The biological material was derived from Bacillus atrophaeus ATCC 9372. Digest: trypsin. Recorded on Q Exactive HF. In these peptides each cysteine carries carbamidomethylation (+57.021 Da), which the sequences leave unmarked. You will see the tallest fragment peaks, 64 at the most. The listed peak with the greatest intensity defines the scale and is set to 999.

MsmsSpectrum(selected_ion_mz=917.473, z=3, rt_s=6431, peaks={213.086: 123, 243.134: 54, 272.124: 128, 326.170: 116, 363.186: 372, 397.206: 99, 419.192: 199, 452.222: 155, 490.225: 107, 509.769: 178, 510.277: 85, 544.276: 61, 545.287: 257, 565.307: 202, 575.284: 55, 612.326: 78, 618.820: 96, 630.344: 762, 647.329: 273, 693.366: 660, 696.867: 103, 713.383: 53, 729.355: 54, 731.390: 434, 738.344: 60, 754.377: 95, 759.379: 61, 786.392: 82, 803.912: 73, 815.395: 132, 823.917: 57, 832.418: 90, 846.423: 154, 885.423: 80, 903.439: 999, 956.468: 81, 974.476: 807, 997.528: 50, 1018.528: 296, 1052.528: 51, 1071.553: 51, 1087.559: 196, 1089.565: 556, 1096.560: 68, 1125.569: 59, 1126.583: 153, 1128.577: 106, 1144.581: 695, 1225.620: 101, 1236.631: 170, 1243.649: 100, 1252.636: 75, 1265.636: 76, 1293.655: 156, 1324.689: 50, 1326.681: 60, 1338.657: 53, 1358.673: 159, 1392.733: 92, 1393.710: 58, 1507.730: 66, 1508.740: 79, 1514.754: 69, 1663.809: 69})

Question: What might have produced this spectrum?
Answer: TAAHAIQPDIAFGVDVGIAGDTPGISEK (very strong, 99%)

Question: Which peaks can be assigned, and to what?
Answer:
363.19,y3
630.34,y6
731.39,y7
846.42,y8
903.44,y9
974.48,y10
1087.56,y11
1144.58,y12
1243.65,y13
1358.67,y14
1514.75,y16
452.22,b5
565.31,b6
693.37,b7
1018.53,b10
509.77,b10(2+)
1089.57,b11
545.29,b11(2+)
1236.63,b12
618.82,b12(2+)
1293.66,b13
647.33,b13(2+)
1392.73,b14
696.87,b14(2+)
754.38,b15(2+)
803.91,b16(2+)
832.42,b17(2+)
713.38,y7-H2O
885.42,y9-H2O
956.47,y10-H2O
1071.55,b11-H2O
823.92,b17-NH3(2+)
213.09,int PD
272.12,int GVD
326.17,int PDI
397.21,int PDIA
419.19,int FGVD
544.28,int PDIAF

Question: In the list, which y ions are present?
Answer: y3, y6, y7, y8, y9, y10, y11, y12, y13, y14 and y16.

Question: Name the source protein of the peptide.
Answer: YsdC (BATR1942_12190, A0ABN3ZCD1), residues 223 to 250.

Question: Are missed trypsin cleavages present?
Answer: It has none.